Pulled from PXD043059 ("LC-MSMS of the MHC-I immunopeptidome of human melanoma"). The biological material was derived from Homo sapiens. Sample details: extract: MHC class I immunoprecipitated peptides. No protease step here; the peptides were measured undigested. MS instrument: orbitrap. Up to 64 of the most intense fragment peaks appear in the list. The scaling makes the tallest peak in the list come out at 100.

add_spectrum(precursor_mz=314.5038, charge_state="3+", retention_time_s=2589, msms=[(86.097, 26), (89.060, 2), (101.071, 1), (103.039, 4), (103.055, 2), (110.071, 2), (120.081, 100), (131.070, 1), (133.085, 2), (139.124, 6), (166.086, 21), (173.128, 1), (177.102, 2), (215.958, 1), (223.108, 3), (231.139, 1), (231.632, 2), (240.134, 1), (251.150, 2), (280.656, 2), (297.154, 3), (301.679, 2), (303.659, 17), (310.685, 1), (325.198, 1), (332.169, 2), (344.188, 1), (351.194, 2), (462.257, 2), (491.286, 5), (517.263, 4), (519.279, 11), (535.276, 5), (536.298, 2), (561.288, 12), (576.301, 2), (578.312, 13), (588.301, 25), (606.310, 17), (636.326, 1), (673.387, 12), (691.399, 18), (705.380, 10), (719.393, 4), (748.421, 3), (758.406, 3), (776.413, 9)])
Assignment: APRHGSLGF 99%
Monoisotopic mass: 940.4879 Da
Precursor mass error: +1.8 ppm
Intensity explained: 78%
Bonds covered: 6 of 8
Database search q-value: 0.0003
From protein: Large ribosomal subunit protein uL3 (RPL3, P39023)
Neutral mass: 940.490 Da
Ion assignments: y1 = 166.09; y2 = 223.11; b3 = 325.20; b4 = 462.26; b4^2 = 231.63; b5 = 519.28; b6 = 606.31; b6^2 = 303.66; b7 = 719.39; b8 = 776.41; b6-H2O = 588.30; b7-H2O^2 = 351.19; b8-H2O = 758.41; a5 = 491.29; a6 = 578.31; a7 = 691.40; a8 = 748.42; int PRHGS = 535.28; imm. L/I = 86.10; imm. H = 110.07; imm. F = 120.08